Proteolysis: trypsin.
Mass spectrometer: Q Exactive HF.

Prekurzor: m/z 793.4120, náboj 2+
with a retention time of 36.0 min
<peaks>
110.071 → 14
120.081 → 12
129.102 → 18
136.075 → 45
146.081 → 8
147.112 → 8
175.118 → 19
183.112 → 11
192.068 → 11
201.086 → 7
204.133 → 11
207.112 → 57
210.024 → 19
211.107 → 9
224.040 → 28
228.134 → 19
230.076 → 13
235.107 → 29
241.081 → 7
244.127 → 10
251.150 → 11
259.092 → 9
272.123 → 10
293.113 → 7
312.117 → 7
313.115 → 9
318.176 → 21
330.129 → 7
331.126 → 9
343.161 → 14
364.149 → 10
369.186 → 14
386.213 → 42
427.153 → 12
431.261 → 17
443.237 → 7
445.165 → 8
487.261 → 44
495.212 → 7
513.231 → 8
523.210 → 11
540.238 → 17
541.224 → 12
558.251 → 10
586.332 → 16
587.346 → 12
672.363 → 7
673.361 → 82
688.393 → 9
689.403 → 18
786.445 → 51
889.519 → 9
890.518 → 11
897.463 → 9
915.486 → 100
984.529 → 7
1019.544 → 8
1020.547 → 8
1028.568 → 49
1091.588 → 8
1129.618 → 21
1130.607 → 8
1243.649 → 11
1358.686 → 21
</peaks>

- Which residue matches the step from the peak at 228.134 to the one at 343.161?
  The gap amounts to 115.027; the matching residue is aspartate (D) at residue mass 115.027.

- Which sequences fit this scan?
  LNDNTIEISVTPNR
Confidence: firm

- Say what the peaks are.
  y1 = 175.118, b2-17 = 211.107, b2 = 228.134, internal-ND = 230.076, internal-DNT-18 = 313.115, internal-DNT = 331.126, b3 = 343.161, y3-17 = 369.186, y3 = 386.213, internal-NDNT = 445.165, y4 = 487.261, b5-18 = 540.238, b5-17 = 541.224, b5 = 558.251, y5 = 586.332, y6 = 673.361, y7 = 786.445, y8 = 915.486, y9 = 1028.568, y10 = 1129.618, y12 = 1358.686